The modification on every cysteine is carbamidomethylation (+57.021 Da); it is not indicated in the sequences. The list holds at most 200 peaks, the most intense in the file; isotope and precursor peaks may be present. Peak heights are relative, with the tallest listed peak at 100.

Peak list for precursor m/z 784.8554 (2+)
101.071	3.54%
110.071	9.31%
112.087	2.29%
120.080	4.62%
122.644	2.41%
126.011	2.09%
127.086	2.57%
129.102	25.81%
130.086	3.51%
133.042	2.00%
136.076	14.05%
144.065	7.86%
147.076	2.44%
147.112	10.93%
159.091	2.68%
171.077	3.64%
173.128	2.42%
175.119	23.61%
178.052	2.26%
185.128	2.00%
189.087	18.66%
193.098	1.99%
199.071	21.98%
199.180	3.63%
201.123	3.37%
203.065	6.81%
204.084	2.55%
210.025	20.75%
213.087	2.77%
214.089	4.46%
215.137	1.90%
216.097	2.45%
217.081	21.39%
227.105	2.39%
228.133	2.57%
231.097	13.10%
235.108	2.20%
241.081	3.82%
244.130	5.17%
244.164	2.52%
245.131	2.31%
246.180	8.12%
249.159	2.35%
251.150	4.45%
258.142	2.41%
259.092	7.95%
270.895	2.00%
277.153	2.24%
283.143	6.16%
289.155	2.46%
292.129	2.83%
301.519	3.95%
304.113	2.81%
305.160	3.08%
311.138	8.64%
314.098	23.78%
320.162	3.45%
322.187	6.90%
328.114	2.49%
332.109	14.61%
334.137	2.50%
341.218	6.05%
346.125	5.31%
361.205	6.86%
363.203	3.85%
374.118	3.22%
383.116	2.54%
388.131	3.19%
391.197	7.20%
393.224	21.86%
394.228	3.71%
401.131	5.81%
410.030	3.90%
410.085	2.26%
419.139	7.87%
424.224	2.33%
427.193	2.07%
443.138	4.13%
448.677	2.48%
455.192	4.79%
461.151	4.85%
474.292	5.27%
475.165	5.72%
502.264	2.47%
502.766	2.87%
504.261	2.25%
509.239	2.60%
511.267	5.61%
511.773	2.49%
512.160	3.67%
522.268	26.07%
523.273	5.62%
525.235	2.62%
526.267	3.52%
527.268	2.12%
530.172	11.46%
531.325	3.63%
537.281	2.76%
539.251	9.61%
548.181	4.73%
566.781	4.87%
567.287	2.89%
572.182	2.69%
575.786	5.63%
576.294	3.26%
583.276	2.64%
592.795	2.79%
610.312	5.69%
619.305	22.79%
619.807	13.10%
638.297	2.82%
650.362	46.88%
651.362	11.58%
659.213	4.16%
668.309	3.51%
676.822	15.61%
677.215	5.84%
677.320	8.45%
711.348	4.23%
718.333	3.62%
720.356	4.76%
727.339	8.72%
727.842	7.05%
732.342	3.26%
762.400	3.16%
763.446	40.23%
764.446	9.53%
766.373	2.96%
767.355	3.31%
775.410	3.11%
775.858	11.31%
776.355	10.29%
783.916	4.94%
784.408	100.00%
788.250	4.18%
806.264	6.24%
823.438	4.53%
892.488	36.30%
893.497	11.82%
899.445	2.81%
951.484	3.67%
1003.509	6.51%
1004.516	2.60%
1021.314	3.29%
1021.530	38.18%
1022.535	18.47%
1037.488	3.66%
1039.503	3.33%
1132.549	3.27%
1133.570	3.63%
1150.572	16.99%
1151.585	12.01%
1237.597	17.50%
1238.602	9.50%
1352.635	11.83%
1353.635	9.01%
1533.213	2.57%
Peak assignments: 175.119 [y1], 322.187 [y2], 393.224 [y3], 522.268 [y4], 650.362 [y5], 763.446 [y6], 892.488 [y7], 1021.530 [y8], 511.267 [y8²⁺], 1150.572 [y9], 575.786 [y9²⁺], 1237.597 [y10], 619.305 [y10²⁺], 1352.635 [y11], 676.822 [y11²⁺], 727.339 [y12²⁺], 217.081 [b2], 332.109 [b3], 419.139 [b4], 548.181 [b5], 806.264 [b7], 305.160 [y2-NH3], 504.261 [y4-H2O], 1003.509 [y8-H2O], 502.264 [y8-H2O²⁺], 1132.549 [y9-H2O], 566.781 [y9-H2O²⁺], 668.309 [y11-NH3²⁺], 718.333 [y12-H2O²⁺], 199.071 [b2-H2O], 314.098 [b3-H2O], 401.131 [b4-H2O], 530.172 [b5-H2O], 659.213 [b6-H2O], 788.250 [b7-H2O], 189.087 [a2], 304.113 [a3], 775.858 [precursor-H2O²⁺], 203.065 [internal DS], 231.097 [internal EE-CO], 241.081 [internal EE-H2O], 258.142 [internal KE], 259.092 [internal EE], 328.114 [internal SEE-H2O], 346.125 [internal SEE], 388.131 [internal EEE], 461.151 [internal DSEE], 475.165 [internal SEEE], 112.087 [immonium R-NH3], 120.080 [immonium F], 394.228 [y3+i], 502.766 [y8-H2O²⁺+i], 511.773 [y8²⁺+i], 523.273 [y4+i], 567.287 [y9-H2O²⁺+i], 619.807 [y10²⁺+i], 651.362 [y5+i], 677.320 [y11²⁺+i], 727.842 [y12²⁺+i], 764.446 [y6+i], 776.355 [precursor-H2O²⁺+i], 893.497 [y7+i], 1004.516 [y8-H2O+i], 1022.535 [y8+i], 1151.585 [y9+i], 1238.602 [y10+i], 1353.635 [y11+i]
Possible identities:
- DTDSEEEIKEAFR (confidence 99%)
Mods: none

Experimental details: Species: Dreissena rostriformis bugensis. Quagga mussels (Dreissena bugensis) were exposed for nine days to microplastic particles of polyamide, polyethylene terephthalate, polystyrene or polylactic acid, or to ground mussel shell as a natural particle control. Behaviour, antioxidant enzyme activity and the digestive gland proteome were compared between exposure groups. The sample: material: digestive gland. enzyme=trypsin. Mass spectrometer: Q Exactive HF-X.